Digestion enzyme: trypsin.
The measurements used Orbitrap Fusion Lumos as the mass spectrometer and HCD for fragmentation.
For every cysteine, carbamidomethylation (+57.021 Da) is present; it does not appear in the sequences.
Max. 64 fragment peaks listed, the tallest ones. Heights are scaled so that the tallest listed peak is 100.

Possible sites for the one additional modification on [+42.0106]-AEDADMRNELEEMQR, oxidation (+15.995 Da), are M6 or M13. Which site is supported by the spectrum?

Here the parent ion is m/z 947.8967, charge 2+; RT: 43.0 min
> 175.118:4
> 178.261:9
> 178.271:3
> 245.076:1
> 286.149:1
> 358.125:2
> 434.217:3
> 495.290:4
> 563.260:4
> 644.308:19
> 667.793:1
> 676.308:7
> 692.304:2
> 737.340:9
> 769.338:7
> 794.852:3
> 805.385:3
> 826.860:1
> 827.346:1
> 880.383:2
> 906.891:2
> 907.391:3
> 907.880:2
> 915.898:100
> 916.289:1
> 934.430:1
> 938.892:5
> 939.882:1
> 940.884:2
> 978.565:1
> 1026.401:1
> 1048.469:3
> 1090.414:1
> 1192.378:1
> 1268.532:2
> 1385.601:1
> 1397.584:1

Agreement with y4 at 563.260, y6 at 805.385 and y8 at 1048.469 is found for M6 but not for M13. With the modification at M6, the peptide reads [+42.0106]-AEDADM[+15.9949]RNELEEMQR.

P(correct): 99%
Peak assignments:
175.12,y1
286.15,y2-NH3
358.13,b3
434.22,y3
563.26,y4
644.31,y10-CH4SO 2+
667.79,y10-NH3 2+
676.31,y10 2+
692.30,y5
737.34,y12-CH4SO 2+
769.34,y12 2+
794.85,y13-CH4SO 2+
805.39,y6
826.86,y13 2+
915.90,p-CH4SO 2+
934.43,y7
938.89,p-H2O 2+
1048.47,y8
1090.41,b9
1268.53,b11-CH4SO
1397.58,b12-CH4SO